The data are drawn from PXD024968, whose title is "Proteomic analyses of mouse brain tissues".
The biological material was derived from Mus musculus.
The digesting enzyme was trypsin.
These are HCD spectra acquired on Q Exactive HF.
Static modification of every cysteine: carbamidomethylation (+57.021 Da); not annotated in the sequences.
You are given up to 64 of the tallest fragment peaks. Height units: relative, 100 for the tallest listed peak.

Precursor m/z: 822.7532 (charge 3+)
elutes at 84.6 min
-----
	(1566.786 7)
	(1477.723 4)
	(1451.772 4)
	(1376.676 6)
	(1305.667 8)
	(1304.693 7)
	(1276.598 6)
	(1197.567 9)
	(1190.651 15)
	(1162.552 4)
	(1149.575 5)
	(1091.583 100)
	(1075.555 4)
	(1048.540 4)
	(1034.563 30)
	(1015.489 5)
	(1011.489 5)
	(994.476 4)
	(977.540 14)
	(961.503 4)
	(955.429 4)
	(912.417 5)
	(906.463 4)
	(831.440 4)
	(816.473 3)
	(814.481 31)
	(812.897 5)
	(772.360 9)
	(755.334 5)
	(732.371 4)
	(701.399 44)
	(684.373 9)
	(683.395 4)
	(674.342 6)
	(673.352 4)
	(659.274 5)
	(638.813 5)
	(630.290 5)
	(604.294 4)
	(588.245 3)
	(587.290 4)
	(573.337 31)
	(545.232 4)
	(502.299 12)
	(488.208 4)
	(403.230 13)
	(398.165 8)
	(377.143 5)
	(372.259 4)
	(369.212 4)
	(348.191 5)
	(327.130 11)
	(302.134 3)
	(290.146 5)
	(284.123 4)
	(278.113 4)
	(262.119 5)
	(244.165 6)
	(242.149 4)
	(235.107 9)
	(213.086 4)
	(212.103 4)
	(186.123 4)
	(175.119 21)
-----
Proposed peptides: {"APNDFNLKDFNVGGYIQAVLDR": 0.99}
Modified residues: none
Chemical formula: C111H168N30O34
Intensity explained: 76%
Measured neutral mass: 2465.238 Da
Residues the ladder does not order: A1-P2, N3-D4
Fragment assignments:
y1	175.119
y2	290.146
y3	403.230
y4	502.299
y5	573.337
y6	701.399
y7	814.481
y8	977.540
y9	1034.563
y10	1091.583
y11	1190.651
y12	1304.693
y13	1451.772
y14	1566.786
y17++	961.503
y20++	1149.575
b4	398.165
b5	545.232
b6	659.274
b7	772.360
b9	1015.489
b10	1162.552
b11	1276.598
b11++	638.813
y6-H2O	683.395
y6-NH3	684.373
b7-NH3	755.334
b11-NH3++	630.290
internal-PN	212.103
internal-IQ	242.149
internal-FN	262.119
internal-GGY	278.113
internal-PND	327.130
internal-NDF	377.143
internal-PNDFN	588.245
Apparently also in the isolation window: ETAIELGYLTAEQFDEWVKPK, 3+, precursor 823.09. Ions: y2 244.165, b3 302.134, y3 372.259, y8 1048.540, y11 1376.676, y12 1477.723